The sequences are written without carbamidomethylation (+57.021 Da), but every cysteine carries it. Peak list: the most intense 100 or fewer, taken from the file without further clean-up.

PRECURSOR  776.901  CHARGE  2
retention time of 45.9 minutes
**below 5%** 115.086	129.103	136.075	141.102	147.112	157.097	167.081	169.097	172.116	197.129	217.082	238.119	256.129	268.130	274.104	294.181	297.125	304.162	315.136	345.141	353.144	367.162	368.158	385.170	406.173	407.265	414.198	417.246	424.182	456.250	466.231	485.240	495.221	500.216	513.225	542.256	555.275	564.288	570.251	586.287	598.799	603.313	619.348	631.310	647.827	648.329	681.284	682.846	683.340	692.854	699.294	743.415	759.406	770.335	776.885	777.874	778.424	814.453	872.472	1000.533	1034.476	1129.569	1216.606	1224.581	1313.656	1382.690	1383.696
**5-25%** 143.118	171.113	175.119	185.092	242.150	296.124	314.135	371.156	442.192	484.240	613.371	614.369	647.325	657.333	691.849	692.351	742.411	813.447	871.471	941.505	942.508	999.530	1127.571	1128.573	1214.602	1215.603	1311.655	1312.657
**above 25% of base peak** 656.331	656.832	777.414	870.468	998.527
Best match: AVAPSEGAGAEPVLER - 40%; alternatively AAVPSEGAGAEPVLER - 35%
Assignments under the best match: y1 +R at 175.119; y2 +E at 304.162; y3 +L at 417.246; y5 +PV at 613.371; y6 +E at 742.411; y7 +A at 813.447; y8 +G at 870.468; y9 +A at 941.505; y10 +G at 998.527; y11 +E at 1127.571; y11^2 at 564.288; y12 +S at 1214.602; y13 +P at 1311.655; y13^2 at 656.331; y14 +A at 1382.690; y14^2 at 691.849; b2 +AV at 171.113; b3 +A at 242.150; b6 +PSE at 555.275; b8 +GA at 683.340; y12-18^2 at 598.799; y13-18^2 at 647.325; y14-18^2 at 682.846; a2 at 143.118; internal AP-28 at 141.102; internal PS-28 at 157.097; internal PS-18 at 167.081; internal AP at 169.097; internal PS at 185.092; internal PV at 197.129; internal SE at 217.082; internal APS-18 at 238.119; internal APS at 256.129; internal SEG at 274.104; internal PSE-18 at 296.124; internal PSE at 314.135; internal SEGA at 345.141; internal PSEG at 371.156; internal APSE at 385.170; internal PSEGA at 442.192; b2 13C at 172.116; internal PSE-18 13C at 297.125; internal PSE 13C at 315.136; y5 13C at 614.369; y13-18^2 13C at 647.827; y13-18^2 13C2 at 648.329; y13^2 13C at 656.832; y13^2 13C2 at 657.333; y14^2 13C at 692.351; y14^2 13C2 at 692.854; y6 13C at 743.415; y7 13C at 814.453; y8 13C at 871.471; y8 13C2 at 872.472; y9 13C at 942.508; y10 13C at 999.530; y10 13C2 at 1000.533; y11 13C at 1128.573; y11 13C2 at 1129.569; y12 13C at 1215.603; y12 13C2 at 1216.606; y13 13C at 1312.657; y13 13C2 at 1313.656; y14 13C at 1383.696

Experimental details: The material is from Methylocystis hydrogenophila. Conditions of this sample: strain: SC2; material: cells. Protease: trypsin. Recorded on Q Exactive.